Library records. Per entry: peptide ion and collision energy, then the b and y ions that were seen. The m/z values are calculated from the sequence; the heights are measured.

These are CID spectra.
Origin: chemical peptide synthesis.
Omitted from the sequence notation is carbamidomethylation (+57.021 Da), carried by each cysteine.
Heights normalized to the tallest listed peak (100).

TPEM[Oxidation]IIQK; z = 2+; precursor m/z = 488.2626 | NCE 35
m/z 147.113, Int. 6 [y1+]
m/z 199.108, Int. 13 [b2+]
m/z 251.173, Int. 1 [y4++]
m/z 275.171, Int. 16 [y2+]
m/z 324.691, Int. 1 [y5++]
m/z 328.150, Int. 4 [b3+]
m/z 388.255, Int. 17 [y3+]
m/z 389.212, Int. 8 [y6++]
m/z 437.739, Int. 100 [y7++]
m/z 475.186, Int. 5 [b4+]
m/z 501.340, Int. 9 [y4+]
m/z 588.270, Int. 10 [b5+]
m/z 648.375, Int. 12 [y5+]
m/z 701.354, Int. 17 [b6+]
m/z 777.417, Int. 28 [y6+]
m/z 829.412, Int. 20 [b7+]
m/z 874.470, Int. 6 [y7+]

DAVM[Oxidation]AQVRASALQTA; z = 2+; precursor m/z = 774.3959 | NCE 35
m/z 286.140, Int. 1 [b3+]
m/z 319.161, Int. 17 [y3+]
m/z 432.245, Int. 12 [y4+]
m/z 433.175, Int. 4 [b4+]
m/z 444.224, Int. 3 [b8++]
m/z 479.742, Int. 2 [b9++]
m/z 503.282, Int. 11 [y5+]
m/z 504.212, Int. 5 [b5+]
m/z 523.258, Int. 1 [b10++]
m/z 558.312, Int. 2 [y11++]
m/z 558.777, Int. 12 [b11++]
m/z 590.314, Int. 7 [y6+]
m/z 615.319, Int. 48 [b12++]
m/z 632.271, Int. 17 [b6+]
m/z 661.352, Int. 12 [y7+]
m/z 679.348, Int. 100 [b13++]
m/z 681.364, Int. 5 [y13++]
m/z 716.882, Int. 8 [y14++]
m/z 729.872, Int. 98 [b14++]
m/z 731.339, Int. 36 [b7+]
m/z 817.453, Int. 27 [y8+]
m/z 887.440, Int. 15 [b8+]
m/z 916.521, Int. 15 [y9+]
m/z 958.477, Int. 16 [b9+]
m/z 1044.580, Int. 7 [y10+]
m/z 1045.510, Int. 40 [b10+]
m/z 1115.617, Int. 6 [y11+]
m/z 1116.547, Int. 63 [b11+]
m/z 1229.631, Int. 78 [b12+]
m/z 1262.652, Int. 1 [y12+]
m/z 1357.689, Int. 6 [b13+]
m/z 1361.721, Int. 1 [y13+]

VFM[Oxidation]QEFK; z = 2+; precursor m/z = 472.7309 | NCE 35
m/z 147.113, Int. 3 [y1+]
m/z 247.144, Int. 20 [b2+]
m/z 276.145, Int. 3 [y4++]
m/z 294.181, Int. 21 [y2+]
m/z 349.663, Int. 3 [y5++]
m/z 394.180, Int. 5 [b3+]
m/z 423.197, Int. 41 [y6++]
m/z 423.224, Int. 41 [y3+]
m/z 522.238, Int. 2 [b4+]
m/z 551.282, Int. 19 [y4+]
m/z 651.281, Int. 16 [b5+]
m/z 698.318, Int. 100 [y5+]
m/z 798.349, Int. 9 [b6+]
m/z 845.386, Int. 21 [y6+]

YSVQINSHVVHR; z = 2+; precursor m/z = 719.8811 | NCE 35
m/z 251.103, Int. 2 [b2+]
m/z 312.178, Int. 17 [y2+]
m/z 350.171, Int. 2 [b3+]
m/z 367.706, Int. 4 [y6++]
m/z 411.246, Int. 39 [y3+]
m/z 424.728, Int. 2 [y7++]
m/z 465.227, Int. 1 [b8++]
m/z 478.230, Int. 13 [b4+]
m/z 481.270, Int. 5 [y8++]
m/z 510.315, Int. 20 [y4+]
m/z 545.299, Int. 24 [y9++]
m/z 591.314, Int. 8 [b5+]
m/z 594.833, Int. 45 [y10++]
m/z 638.349, Int. 21 [y11++]
m/z 647.374, Int. 24 [y5+]
m/z 705.357, Int. 5 [b6+]
m/z 734.406, Int. 32 [y6+]
m/z 792.389, Int. 4 [b7+]
m/z 848.449, Int. 100 [y7+]
m/z 929.448, Int. 12 [b8+]
m/z 961.533, Int. 58 [y8+]
m/z 1028.516, Int. 28 [b9+]
m/z 1089.591, Int. 20 [y9+]
m/z 1127.584, Int. 32 [b10+]
m/z 1188.660, Int. 4 [y10+]
m/z 1264.643, Int. 24 [b11+]
m/z 1275.692, Int. 1 [y11+]

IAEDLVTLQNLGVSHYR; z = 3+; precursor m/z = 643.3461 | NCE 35
m/z 185.128, Int. 2 [b2+]
m/z 238.124, Int. 1 [y3++]
m/z 281.640, Int. 1 [y4++]
m/z 314.171, Int. 3 [b3+]
m/z 331.174, Int. 1 [y5++]
m/z 338.182, Int. 2 [y2+]
m/z 359.685, Int. 1 [y6++]
m/z 416.227, Int. 1 [y7++]
m/z 429.198, Int. 8 [b4+]
m/z 473.249, Int. 3 [y8++]
m/z 475.241, Int. 2 [y3+]
m/z 537.278, Int. 11 [y9++]
m/z 542.282, Int. 9 [b5+]
m/z 562.273, Int. 7 [y4+]
m/z 593.820, Int. 15 [y10++]
m/z 661.342, Int. 2 [y5+]
m/z 693.878, Int. 45 [y12++]
m/z 718.363, Int. 10 [y6+]
m/z 742.398, Int. 3 [b7+]
m/z 750.420, Int. 15 [y13++]
m/z 807.934, Int. 29 [y14++]
m/z 831.447, Int. 2 [y7+]
m/z 855.482, Int. 3 [b8+]
m/z 872.455, Int. 100 [y15++]
m/z 877.460, Int. 1 [b16++]
m/z 907.973, Int. 31 [y16++]
m/z 945.490, Int. 3 [y8+]
m/z 983.541, Int. 1 [b9+]
m/z 1073.549, Int. 2 [y9+]
m/z 1097.584, Int. 1 [b10+]
m/z 1186.633, Int. 1 [y10+]
m/z 1210.668, Int. 1 [b11+]
m/z 1267.689, Int. 1 [b12+]
m/z 1287.680, Int. 1 [y11+]
m/z 1366.758, Int. 1 [b13+]

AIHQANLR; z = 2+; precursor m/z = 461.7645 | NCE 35
m/z 175.119, Int. 3 [y1+]
m/z 185.128, Int. 2 [b2+]
m/z 261.145, Int. 6 [b5++]
m/z 288.203, Int. 2 [y2+]
m/z 318.167, Int. 1 [b6++]
m/z 322.187, Int. 12 [b3+]
m/z 369.704, Int. 100 [y6++]
m/z 402.246, Int. 2 [y3+]
m/z 426.246, Int. 9 [y7++]
m/z 450.246, Int. 21 [b4+]
m/z 473.283, Int. 12 [y4+]
m/z 521.283, Int. 3 [b5+]
m/z 601.342, Int. 24 [y5+]
m/z 635.326, Int. 4 [b6+]
m/z 738.401, Int. 8 [y6+]
m/z 748.410, Int. 3 [b7+]

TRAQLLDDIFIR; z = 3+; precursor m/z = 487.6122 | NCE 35
m/z 165.100, Int. 1 [b3++]
m/z 175.119, Int. 4 [y1+]
m/z 218.139, Int. 1 [y3++]
m/z 229.130, Int. 4 [b4++]
m/z 258.156, Int. 2 [b2+]
m/z 274.681, Int. 5 [y4++]
m/z 285.672, Int. 7 [b5++]
m/z 288.203, Int. 14 [y2+]
m/z 329.193, Int. 8 [b3+]
m/z 332.195, Int. 3 [y5++]
m/z 342.214, Int. 64 [b6++]
m/z 389.708, Int. 14 [y6++]
m/z 399.727, Int. 22 [b7++]
m/z 435.271, Int. 100 [y3+]
m/z 446.250, Int. 11 [y7++]
m/z 457.241, Int. 47 [b8++]
m/z 457.252, Int. 47 [b4+]
m/z 502.792, Int. 2 [y8++]
m/z 513.783, Int. 52 [b9++]
m/z 548.355, Int. 15 [y4+]
m/z 566.822, Int. 1 [y9++]
m/z 570.336, Int. 31 [b5+]
m/z 587.317, Int. 18 [b10++]
m/z 602.340, Int. 1 [y10++]
m/z 643.859, Int. 14 [b11++]
m/z 663.382, Int. 20 [y5+]
m/z 680.391, Int. 1 [y11++]
m/z 683.420, Int. 13 [b6+]
m/z 778.409, Int. 61 [y6+]
m/z 798.447, Int. 5 [b7+]
m/z 891.493, Int. 3 [y7+]
m/z 913.474, Int. 14 [b8+]
m/z 1004.578, Int. 1 [y8+]
m/z 1026.558, Int. 1 [b9+]
m/z 1173.626, Int. 1 [b10+]

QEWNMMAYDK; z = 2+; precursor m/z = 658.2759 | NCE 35
m/z 258.108, Int. 8 [b2+]
m/z 262.140, Int. 21 [y2+]
m/z 314.144, Int. 1 [y5++]
m/z 425.203, Int. 51 [y3+]
m/z 436.686, Int. 1 [y7++]
m/z 444.188, Int. 5 [b3+]
m/z 496.240, Int. 83 [y4+]
m/z 529.725, Int. 40 [y8++]
m/z 558.231, Int. 2 [b4+]
m/z 594.247, Int. 7 [y9++]
m/z 627.281, Int. 100 [y5+]
m/z 689.271, Int. 6 [b5+]
m/z 758.321, Int. 36 [y6+]
m/z 820.312, Int. 6 [b6+]
m/z 872.364, Int. 41 [y7+]
m/z 891.349, Int. 7 [b7+]
m/z 1054.412, Int. 7 [b8+]
m/z 1058.443, Int. 43 [y8+]
m/z 1169.439, Int. 9 [b9+]
m/z 1187.486, Int. 4 [y9+]

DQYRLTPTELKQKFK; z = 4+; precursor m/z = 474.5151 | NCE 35
m/z 141.430, Int. 1 [y3+++]
m/z 147.113, Int. 1 [y1+]
m/z 184.116, Int. 1 [y4+++]
m/z 244.093, Int. 6 [b2+]
m/z 264.509, Int. 1 [y6+++]
m/z 275.671, Int. 1 [y4++]
m/z 282.132, Int. 2 [b4++]
m/z 294.181, Int. 1 [y2+]
m/z 307.524, Int. 1 [y7+++]
m/z 338.674, Int. 1 [b5++]
m/z 339.719, Int. 1 [y5++]
m/z 341.206, Int. 1 [y8+++]
m/z 373.557, Int. 1 [y9+++]
m/z 407.240, Int. 2 [y10+++]
m/z 422.276, Int. 1 [y3+]
m/z 437.725, Int. 2 [b7++]
m/z 444.934, Int. 1 [y11+++]
m/z 449.242, Int. 2 [b11+++]
m/z 488.248, Int. 1 [b8++]
m/z 511.306, Int. 2 [y8++]
m/z 534.626, Int. 2 [b13+++]
m/z 551.323, Int. 100 [y13+++]
m/z 559.832, Int. 49 [y9++]
m/z 563.257, Int. 2 [b4+]
m/z 583.649, Int. 2 [b14+++]
m/z 594.009, Int. 2 [y14+++]
m/z 609.312, Int. 1 [b10++]
m/z 610.356, Int. 5 [y10++]
m/z 666.898, Int. 2 [y11++]
m/z 673.359, Int. 1 [b11++]
m/z 676.341, Int. 2 [b5+]
m/z 678.430, Int. 1 [y5+]
m/z 737.388, Int. 1 [b12++]
m/z 777.389, Int. 3 [b6+]
m/z 791.514, Int. 1 [y6+]
m/z 801.436, Int. 1 [b13++]
m/z 826.480, Int. 1 [y13++]
m/z 874.442, Int. 1 [b7+]
m/z 874.970, Int. 1 [b14++]
m/z 890.509, Int. 1 [y14++]
m/z 920.556, Int. 1 [y7+]
m/z 975.489, Int. 1 [b8+]
m/z 1021.604, Int. 1 [y8+]
m/z 1104.532, Int. 1 [b9+]
m/z 1118.657, Int. 1 [y9+]
m/z 1217.616, Int. 1 [b10+]

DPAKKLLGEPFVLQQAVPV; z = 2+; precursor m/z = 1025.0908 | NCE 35
m/z 284.124, Int. 1 [b3+]
m/z 314.207, Int. 1 [y3+]
m/z 385.245, Int. 1 [y4+]
m/z 412.219, Int. 1 [b4+]
m/z 476.777, Int. 1 [b9++]
m/z 513.303, Int. 1 [y5+]
m/z 525.303, Int. 1 [b10++]
m/z 540.314, Int. 4 [b5+]
m/z 598.837, Int. 1 [b11++]
m/z 641.362, Int. 1 [y6+]
m/z 648.372, Int. 1 [b12++]
m/z 653.398, Int. 3 [b6+]
m/z 704.914, Int. 1 [b13++]
m/z 754.446, Int. 1 [y7+]
m/z 766.482, Int. 8 [b7+]
m/z 768.943, Int. 5 [b14++]
m/z 819.485, Int. 1 [y15++]
m/z 823.504, Int. 3 [b8+]
m/z 853.514, Int. 2 [y8+]
m/z 868.491, Int. 5 [b16++]
m/z 883.532, Int. 12 [y16++]
m/z 918.025, Int. 42 [b17++]
m/z 919.051, Int. 100 [y17++]
m/z 952.546, Int. 15 [b9+]
m/z 966.551, Int. 1 [b18++]
m/z 967.577, Int. 39 [y18++]
m/z 1000.583, Int. 1 [y9+]
m/z 1049.599, Int. 1 [b10+]
m/z 1097.635, Int. 4 [y10+]
m/z 1196.667, Int. 2 [b11+]
m/z 1226.678, Int. 1 [y11+]
m/z 1283.699, Int. 2 [y12+]
m/z 1295.736, Int. 7 [b12+]
m/z 1396.783, Int. 1 [y13+]
m/z 1408.820, Int. 3 [b13+]
m/z 1509.868, Int. 1 [y14+]
m/z 1536.878, Int. 1 [b14+]
m/z 1637.963, Int. 1 [y15+]
m/z 1664.937, Int. 1 [b15+]
m/z 1735.974, Int. 1 [b16+]
m/z 1766.057, Int. 1 [y16+]
m/z 1835.043, Int. 2 [b17+]
m/z 1837.095, Int. 1 [y17+]

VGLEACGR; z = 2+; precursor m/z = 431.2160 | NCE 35
m/z 157.097, Int. 7 [b2+]
m/z 175.119, Int. 1 [y1+]
m/z 232.108, Int. 10 [y4++]
m/z 232.140, Int. 10 [y2+]
m/z 270.181, Int. 23 [b3+]
m/z 296.629, Int. 1 [y5++]
m/z 353.171, Int. 90 [y6++]
m/z 381.682, Int. 11 [y7++]
m/z 392.171, Int. 36 [y3+]
m/z 399.224, Int. 37 [b4+]
m/z 463.208, Int. 96 [y4+]
m/z 470.261, Int. 12 [b5+]
m/z 592.251, Int. 100 [y5+]
m/z 630.292, Int. 7 [b6+]
m/z 687.313, Int. 1 [b7+]
m/z 705.335, Int. 28 [y6+]
m/z 762.356, Int. 40 [y7+]

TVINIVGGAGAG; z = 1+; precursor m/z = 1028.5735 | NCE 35
m/z 314.207, Int. 1 [b3+]
m/z 332.156, Int. 1 [y5+]
m/z 389.178, Int. 1 [y6+]
m/z 428.250, Int. 1 [b4+]
m/z 488.246, Int. 5 [y7+]
m/z 541.334, Int. 3 [b5+]
m/z 601.330, Int. 1 [y8+]
m/z 640.403, Int. 11 [b6+]
m/z 697.424, Int. 4 [b7+]
m/z 715.373, Int. 4 [y9+]
m/z 754.446, Int. 5 [b8+]
m/z 825.483, Int. 49 [b9+]
m/z 828.457, Int. 4 [y10+]
m/z 882.504, Int. 21 [b10+]
m/z 927.526, Int. 1 [y11+]
m/z 953.541, Int. 100 [b11+]

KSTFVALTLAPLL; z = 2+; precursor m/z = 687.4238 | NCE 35
m/z 216.134, Int. 1 [b2+]
m/z 245.186, Int. 1 [y2+]
m/z 317.182, Int. 1 [b3+]
m/z 342.239, Int. 44 [y3+]
m/z 374.224, Int. 1 [b7++]
m/z 413.276, Int. 10 [y4+]
m/z 464.250, Int. 1 [b4+]
m/z 481.289, Int. 1 [b9++]
m/z 516.808, Int. 3 [b10++]
m/z 526.360, Int. 3 [y5+]
m/z 563.319, Int. 7 [b5+]
m/z 565.334, Int. 17 [b11++]
m/z 621.876, Int. 20 [b12++]
m/z 627.408, Int. 14 [y6+]
m/z 634.356, Int. 6 [b6+]
m/z 740.492, Int. 4 [y7+]
m/z 747.440, Int. 18 [b7+]
m/z 811.529, Int. 5 [y8+]
m/z 848.488, Int. 5 [b8+]
m/z 910.597, Int. 1 [y9+]
m/z 961.572, Int. 14 [b9+]
m/z 1032.609, Int. 100 [b10+]
m/z 1057.666, Int. 1 [y10+]
m/z 1129.662, Int. 1 [b11+]
m/z 1242.746, Int. 1 [b12+]
m/z 1245.745, Int. 1 [y12+]